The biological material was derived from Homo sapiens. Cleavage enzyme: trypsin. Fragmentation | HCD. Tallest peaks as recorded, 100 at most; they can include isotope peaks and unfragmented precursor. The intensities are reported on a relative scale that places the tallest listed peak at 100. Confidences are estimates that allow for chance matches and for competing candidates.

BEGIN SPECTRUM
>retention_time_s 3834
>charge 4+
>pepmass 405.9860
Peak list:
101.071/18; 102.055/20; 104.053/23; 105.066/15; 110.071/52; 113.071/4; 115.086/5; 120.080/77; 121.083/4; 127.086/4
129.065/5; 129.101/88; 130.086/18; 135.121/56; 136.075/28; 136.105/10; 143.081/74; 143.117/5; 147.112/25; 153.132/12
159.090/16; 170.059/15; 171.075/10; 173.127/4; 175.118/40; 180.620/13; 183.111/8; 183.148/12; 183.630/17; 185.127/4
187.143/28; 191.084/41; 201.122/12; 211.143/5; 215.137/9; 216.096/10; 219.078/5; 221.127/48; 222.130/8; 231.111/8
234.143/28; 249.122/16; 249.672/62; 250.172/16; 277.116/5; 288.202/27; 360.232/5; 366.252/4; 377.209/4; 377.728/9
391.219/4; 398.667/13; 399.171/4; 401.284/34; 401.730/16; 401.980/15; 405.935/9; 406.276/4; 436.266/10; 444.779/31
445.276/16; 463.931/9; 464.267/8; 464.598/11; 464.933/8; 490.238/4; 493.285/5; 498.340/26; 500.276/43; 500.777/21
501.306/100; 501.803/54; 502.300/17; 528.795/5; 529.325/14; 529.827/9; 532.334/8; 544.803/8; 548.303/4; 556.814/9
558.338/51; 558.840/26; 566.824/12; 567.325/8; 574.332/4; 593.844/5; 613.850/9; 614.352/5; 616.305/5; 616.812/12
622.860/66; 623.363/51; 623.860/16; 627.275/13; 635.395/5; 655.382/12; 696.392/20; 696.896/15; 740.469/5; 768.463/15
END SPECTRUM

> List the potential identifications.
KTFEINPRHPLIR, 99%

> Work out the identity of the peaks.
175.12	y(1)+ +R
288.20	y(2)+ +I
401.28	y(3)+ +L
498.34	y(4)+ +P
249.67	y(4)++
635.40	y(5)+ +H
444.78	y(7)++ +PR
558.34	y(9)++ +IN
622.86	y(10)++ +E
696.39	y(11)++ +F
464.60	y(11)+++
436.27	y(7)-NH3++
493.29	y(8)-NH3++
613.85	y(10)-H2O++
401.73	prec-NH3++++
391.22	PRH internal
102.06	immonium E
110.07	immonium H
120.08	immonium F
121.08	immonium F isotope
250.17	y(4)++ isotope
401.98	prec-NH3++++ isotope
464.93	y(11)+++ isotope
558.84	y(9)++ isotope
614.35	y(10)-H2O++ isotope
623.36	y(10)++ isotope
623.86	y(10)++ 2nd isotope
696.90	y(11)++ isotope

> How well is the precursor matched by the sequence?
Theoretical m/z 405.9888; mass error -6.8 ppm.

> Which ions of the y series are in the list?
y1, y2, y3, y4, y5, y7, y9, y10 and y11.

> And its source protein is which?
Putative endoplasmin-like protein (HSP90B2P, Q58FF3), residues 322 to 334 (shared; other genes: 1).